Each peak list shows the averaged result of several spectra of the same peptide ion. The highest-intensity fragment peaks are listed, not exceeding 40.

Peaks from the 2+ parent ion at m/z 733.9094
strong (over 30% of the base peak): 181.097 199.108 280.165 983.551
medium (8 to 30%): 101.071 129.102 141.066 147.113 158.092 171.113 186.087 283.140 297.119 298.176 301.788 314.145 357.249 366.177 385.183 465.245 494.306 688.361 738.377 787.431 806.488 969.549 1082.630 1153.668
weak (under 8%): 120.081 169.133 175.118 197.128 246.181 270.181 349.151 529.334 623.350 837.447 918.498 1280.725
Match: ANQALYAQLHPIK
Certainty: 99%
Modifications: none
Backbone bonds with an ion: 8 of 12
Species: Escherichia coli
Residues the ladder does not order: A1-N2, A7-L9, P11-I12
What each peak is:
147.11 y1
357.25 y3
494.31 y4
806.49 y7
969.55 y8
1082.63 y9
1153.67 y10
186.09 b2
314.15 b3
385.18 b4
129.10 y1-H2O
297.12 b3-NH3
158.09 a2
101.07 imm(Q)

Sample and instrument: Sample origin: Escherichia coli. Tandem mass spectra were obtained by HCD.